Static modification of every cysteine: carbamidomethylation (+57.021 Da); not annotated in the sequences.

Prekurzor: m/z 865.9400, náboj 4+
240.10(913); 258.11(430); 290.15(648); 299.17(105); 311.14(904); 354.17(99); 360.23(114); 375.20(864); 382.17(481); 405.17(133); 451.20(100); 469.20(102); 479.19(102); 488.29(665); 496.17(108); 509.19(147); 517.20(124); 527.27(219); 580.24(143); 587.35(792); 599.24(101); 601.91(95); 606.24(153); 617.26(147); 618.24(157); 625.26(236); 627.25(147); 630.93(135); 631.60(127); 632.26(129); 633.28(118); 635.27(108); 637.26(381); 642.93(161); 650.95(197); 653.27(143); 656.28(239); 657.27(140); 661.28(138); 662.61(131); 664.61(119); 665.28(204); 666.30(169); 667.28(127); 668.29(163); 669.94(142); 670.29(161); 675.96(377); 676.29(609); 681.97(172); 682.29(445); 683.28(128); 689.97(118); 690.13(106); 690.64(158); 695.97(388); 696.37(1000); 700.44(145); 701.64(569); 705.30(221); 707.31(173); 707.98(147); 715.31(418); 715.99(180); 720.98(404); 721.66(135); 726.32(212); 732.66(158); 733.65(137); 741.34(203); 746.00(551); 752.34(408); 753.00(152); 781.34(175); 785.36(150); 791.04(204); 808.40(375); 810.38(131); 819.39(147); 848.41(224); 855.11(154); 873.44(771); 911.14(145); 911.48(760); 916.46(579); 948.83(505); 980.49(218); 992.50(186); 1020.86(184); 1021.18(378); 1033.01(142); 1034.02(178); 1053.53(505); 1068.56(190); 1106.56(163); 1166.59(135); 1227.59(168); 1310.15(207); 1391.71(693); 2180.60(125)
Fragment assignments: y(2) (290.15), y(3) (405.17), y(8) (916.46), y(9) (1053.53), y(9)++ (527.27), y(12) (1391.71), y(12)++ (696.37), y(23)+++ (873.44), y(24)+++ (911.14), y(25)+++ (948.83), y(27)+++ (1020.86), b(2) (258.11), b(2)-H2O (240.10), b(3)-H2O (311.14), b(4)-H2O (382.17), b(5)-H2O (469.20), internal-IGQ (299.17), y(24)+++ 13C (911.48), y(27)+++ 13C (1021.18)
Proposed peptide: EQAASELIGQLYDHITEAVPQLHGEVLLDDR with an M+1 precursor - 0.75; EQAASELIGQ(deam)LYDHITEAVPQLHGEVLLDDR - 0.10
Protein match: Probable proline--tRNA ligase, mitochondrial (PARS2, Q7L3T8) | Observed mass: 3459.731 Da (M+1 peak)

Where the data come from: The sample material stems from Homo sapiens. Sample conditions: material: cultured cells; medium: RPMI 1640 with 10% fetal calf serum. Proteins were proteolysed with trypsin. Fragmentation technique: HCD.